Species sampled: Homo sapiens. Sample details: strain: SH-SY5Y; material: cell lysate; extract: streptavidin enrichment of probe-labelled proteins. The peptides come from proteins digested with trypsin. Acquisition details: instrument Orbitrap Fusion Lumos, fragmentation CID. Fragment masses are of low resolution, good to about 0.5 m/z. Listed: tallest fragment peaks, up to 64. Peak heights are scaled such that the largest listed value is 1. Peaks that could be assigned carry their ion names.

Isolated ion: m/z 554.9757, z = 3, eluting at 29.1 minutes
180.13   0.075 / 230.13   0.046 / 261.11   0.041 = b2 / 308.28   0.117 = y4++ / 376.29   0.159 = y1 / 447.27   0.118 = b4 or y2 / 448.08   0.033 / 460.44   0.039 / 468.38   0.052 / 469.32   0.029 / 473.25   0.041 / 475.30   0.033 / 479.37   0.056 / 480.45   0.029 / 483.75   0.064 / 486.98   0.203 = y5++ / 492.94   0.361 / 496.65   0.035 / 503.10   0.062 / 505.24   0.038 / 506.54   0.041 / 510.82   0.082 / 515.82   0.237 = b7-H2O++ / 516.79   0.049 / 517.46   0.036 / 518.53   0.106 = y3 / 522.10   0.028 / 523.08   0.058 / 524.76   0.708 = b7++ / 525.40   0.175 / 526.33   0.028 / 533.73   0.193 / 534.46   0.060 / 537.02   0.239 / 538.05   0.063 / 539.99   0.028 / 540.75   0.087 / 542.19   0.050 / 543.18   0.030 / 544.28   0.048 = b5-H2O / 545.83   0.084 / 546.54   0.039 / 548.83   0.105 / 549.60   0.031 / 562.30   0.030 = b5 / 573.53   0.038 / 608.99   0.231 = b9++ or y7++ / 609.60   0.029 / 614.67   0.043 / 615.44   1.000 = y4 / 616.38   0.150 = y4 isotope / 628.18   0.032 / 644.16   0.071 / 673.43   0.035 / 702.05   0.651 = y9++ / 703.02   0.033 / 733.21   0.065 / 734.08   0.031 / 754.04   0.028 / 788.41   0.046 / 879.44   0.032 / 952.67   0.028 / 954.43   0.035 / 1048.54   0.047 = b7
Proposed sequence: LM(+15.99)GEDEK(+229.16)PAAK(+229.16) (99%)
Monoisotopic mass: 1661.9064 Da
Error: -0.7 ppm
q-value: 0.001
Protein match: Prefoldin subunit 2 (PFDN2, Q9UHV9)
Protein positions: 126-136
Taxon: Homo sapiens
Measured neutral mass: 1661.905 Da
Stretches of unproven order: L1-M2, G3-D5